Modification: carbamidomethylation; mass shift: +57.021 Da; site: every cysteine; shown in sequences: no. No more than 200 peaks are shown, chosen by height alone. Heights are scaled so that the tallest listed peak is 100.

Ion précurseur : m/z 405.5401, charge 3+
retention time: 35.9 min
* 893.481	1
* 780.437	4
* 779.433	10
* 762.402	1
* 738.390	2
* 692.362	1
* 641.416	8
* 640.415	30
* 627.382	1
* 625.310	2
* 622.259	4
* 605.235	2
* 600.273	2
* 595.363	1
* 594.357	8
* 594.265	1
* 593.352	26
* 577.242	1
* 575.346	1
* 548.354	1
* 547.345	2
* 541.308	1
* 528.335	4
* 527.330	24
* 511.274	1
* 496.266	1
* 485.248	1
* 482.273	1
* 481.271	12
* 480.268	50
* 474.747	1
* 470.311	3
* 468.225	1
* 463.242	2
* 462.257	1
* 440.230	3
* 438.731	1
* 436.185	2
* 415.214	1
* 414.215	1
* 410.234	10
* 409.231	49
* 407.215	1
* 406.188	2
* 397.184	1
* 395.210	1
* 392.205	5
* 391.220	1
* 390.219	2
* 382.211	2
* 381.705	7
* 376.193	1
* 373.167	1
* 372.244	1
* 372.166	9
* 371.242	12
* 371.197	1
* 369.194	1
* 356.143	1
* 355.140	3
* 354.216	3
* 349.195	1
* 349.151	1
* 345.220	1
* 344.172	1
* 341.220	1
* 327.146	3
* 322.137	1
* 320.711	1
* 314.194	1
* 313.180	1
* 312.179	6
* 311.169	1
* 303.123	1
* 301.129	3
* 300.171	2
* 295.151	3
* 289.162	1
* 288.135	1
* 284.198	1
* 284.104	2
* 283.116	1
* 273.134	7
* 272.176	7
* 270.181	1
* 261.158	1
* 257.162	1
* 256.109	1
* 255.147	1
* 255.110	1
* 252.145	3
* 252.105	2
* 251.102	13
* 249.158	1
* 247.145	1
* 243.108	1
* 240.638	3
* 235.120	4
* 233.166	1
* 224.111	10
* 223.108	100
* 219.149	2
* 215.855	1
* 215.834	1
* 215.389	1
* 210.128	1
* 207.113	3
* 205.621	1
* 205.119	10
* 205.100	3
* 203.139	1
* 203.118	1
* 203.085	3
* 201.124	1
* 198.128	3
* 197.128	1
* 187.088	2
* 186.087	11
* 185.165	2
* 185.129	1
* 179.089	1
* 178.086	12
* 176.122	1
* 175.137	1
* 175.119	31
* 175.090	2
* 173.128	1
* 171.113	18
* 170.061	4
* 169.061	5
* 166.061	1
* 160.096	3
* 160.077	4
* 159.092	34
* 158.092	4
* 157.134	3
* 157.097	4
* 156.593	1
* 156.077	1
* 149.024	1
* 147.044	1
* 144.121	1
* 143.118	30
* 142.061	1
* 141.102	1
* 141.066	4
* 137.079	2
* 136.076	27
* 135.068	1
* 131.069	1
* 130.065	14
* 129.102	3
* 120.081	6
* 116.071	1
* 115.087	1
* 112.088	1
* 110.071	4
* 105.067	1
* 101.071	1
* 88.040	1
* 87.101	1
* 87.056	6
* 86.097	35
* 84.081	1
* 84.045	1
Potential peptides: {"SYANWLAPHR": 0.99}
Elemental formula: C56H79N17O14 | Error: -0.6 ppm | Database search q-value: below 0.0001 | Source protein: Short chain dehydrogenase (FRAAL3551, Q0RJW6) | Residues: 177-186 | Organism: Frankia alni | Observed mass: 1213.598 Da | Order not fixed by the main ion series: S1-Y2
Peak assignments: 175.119 [y1] | 312.179 [y2] | 156.593 [y2^2] | 409.231 [y3] | 205.119 [y3^2] | 480.268 [y4] | 240.638 [y4^2] | 593.352 [y5] | 779.433 [y6] | 390.219 [y6^2] | 893.481 [y7] | 251.102 [b2] | 322.137 [b3] | 436.185 [b4] | 622.259 [b5] | 158.092 [y1-NH3] | 295.151 [y2-NH3] | 391.220 [y3-H2O] | 392.205 [y3-NH3] | 462.257 [y4-H2O] | 463.242 [y4-NH3] | 762.402 [y6-NH3] | 381.705 [y6-NH3^2] | 438.731 [y7-NH3^2] | 605.235 [b5-NH3] | 223.108 [a2] | 594.265 [a5] | 157.134 [int(LA-CO)] | 185.129 [int(LA)] | 186.087 [int(AN)] | 235.120 [int(PH)] | 272.176 [int(WL-CO)] | 273.134 [int(NW-CO)] | 300.171 [int(WL)] | 301.129 [int(NW)] | 349.151 [int(YAN)] | 372.166 [int(ANW)] | 414.215 [int(NWL)] | 485.248 [int(ANWL)] | 86.097 [imm L/I] | 87.056 [imm N] | 110.071 [imm H] | 112.088 [imm R-NH3] | 136.076 [imm Y] | 159.092 [imm W] | 87.101 [imm L/I+i] | 137.079 [imm Y+i] | 160.096 [imm W+i] | 176.122 [y1+i] | 205.621 [y3^2+i] | 224.111 [a2+i] | 252.105 [b2+i] | 313.180 [y2+i] | 373.167 [int(ANW)+i] | 410.234 [y3+i] | 481.271 [y4+i] | 482.273 [y4+2i] | 594.357 [y5+i] | 595.363 [y5+2i] | 780.437 [y6+i]
Probably co-isolated: AVLGVPVR [z=2] - 171.113 [b2] | 284.198 [b3] | 341.220 [b4] | 371.242 [y3] | 470.311 [y4] | 527.330 [y5] | 640.415 [y6]

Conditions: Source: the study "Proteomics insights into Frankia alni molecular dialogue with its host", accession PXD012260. Source organism: Frankia alni ACN14a. Recorded for this sample: strain: ACN14a. enzyme=trypsin. Spectra were acquired on Q Exactive.